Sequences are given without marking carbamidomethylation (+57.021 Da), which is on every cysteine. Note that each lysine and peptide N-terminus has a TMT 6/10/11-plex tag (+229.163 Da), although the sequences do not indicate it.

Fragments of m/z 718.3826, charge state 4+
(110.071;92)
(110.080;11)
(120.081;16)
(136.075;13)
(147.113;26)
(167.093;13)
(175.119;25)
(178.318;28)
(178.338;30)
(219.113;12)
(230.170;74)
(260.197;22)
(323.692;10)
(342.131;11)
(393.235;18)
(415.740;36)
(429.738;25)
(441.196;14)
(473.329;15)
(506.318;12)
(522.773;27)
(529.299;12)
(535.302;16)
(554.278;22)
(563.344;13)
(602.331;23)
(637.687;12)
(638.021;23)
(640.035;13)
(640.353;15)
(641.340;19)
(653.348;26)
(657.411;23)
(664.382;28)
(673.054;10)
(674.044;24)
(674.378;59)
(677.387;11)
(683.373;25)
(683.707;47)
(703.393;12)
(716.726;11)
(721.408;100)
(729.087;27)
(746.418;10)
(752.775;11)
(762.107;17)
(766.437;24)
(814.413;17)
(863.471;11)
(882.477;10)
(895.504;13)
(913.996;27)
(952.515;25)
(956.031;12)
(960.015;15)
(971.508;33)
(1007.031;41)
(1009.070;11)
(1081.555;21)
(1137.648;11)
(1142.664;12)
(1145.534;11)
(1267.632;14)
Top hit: YIGTGHADTTKWEWLVNQHR (confident)
Modified residues: only the fixed ones; Calculated mass: 2869.5029 Da; Mass error: -0.6 ppm; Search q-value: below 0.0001; From protein: Splicing factor 3B subunit 5 (SF3B5, Q9BWJ5); Protein positions: 18-37; Precursor neutral mass: 2869.501 Da; Stretches of unproven order: T10-K11, N17-H19
Peak labels:
721.408  b5
110.071  Imm-H
230.170  intact tag
1007.031  y14^2
971.508  y13^2
664.382  b4
522.773  b8^2
913.996  y12^2
653.348  y5
175.119  y1
952.515  y7
429.738  b6^2
766.437  y6
554.278  y4
1081.555  y8
393.235  b1
535.302  b11^3
960.015  b13^2
1267.632  y9
563.344  b3
136.075  Imm-Y
506.318  b2
703.393  b5-18
863.471  y11^2

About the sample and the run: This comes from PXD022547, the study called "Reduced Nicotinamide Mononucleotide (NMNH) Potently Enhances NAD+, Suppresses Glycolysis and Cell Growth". The sample is from Homo sapiens. Conditions of this sample: material: cultured cells. The proteins were cleaved with trypsin. For these measurements the instrument was Orbitrap Fusion Lumos and fragmentation was done by HCD.